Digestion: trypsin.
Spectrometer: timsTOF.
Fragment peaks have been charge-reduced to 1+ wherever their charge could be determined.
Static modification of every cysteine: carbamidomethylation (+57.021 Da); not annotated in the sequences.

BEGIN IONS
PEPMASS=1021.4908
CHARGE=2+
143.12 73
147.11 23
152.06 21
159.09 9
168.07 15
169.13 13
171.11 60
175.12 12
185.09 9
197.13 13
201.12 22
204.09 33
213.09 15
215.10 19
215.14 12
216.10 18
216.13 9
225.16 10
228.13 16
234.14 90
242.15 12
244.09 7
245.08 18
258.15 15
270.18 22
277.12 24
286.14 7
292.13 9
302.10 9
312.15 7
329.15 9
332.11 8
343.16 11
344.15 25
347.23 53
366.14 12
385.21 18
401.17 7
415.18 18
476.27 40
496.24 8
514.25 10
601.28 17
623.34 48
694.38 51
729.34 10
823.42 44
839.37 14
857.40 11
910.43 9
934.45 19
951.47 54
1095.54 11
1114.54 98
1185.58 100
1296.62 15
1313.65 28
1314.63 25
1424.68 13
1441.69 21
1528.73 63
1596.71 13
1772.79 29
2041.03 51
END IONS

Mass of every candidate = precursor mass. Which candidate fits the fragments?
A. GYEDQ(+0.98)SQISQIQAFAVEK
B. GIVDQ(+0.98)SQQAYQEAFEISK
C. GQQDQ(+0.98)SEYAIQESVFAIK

The answer is B. The b and y ions that match come to 2 for A, 21 for B and 1 for C.

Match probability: 0.99
Ions assigned:
y1: 147.11
y2: 234.14
y3: 347.23
y4: 476.27
y5: 623.34
y6: 694.38
y7: 823.42
y8: 951.47
y9: 1114.54
y10: 1185.58
y11: 1313.65
y12: 1441.69
y13: 1528.73
y15: 1772.79
b2: 171.11
b3: 270.18
b4: 385.21
b5: 514.25
b6: 601.28
b7: 729.34
b8: 857.40
y2-H2O: 216.13
y8-NH3: 934.45
y11-NH3: 1296.62
y12-NH3: 1424.68
b5-H2O: 496.24
b9-H2O: 910.43
a2: 143.12
int. IS: 201.12
int. VD: 215.10
int. SQ: 216.10
int. DQ(+0.98): 245.08
int. FE: 277.12
int. YQ: 292.13
int. QEA: 329.15
int. DQ(+0.98)S: 332.11
int. VDQ(+0.98): 344.15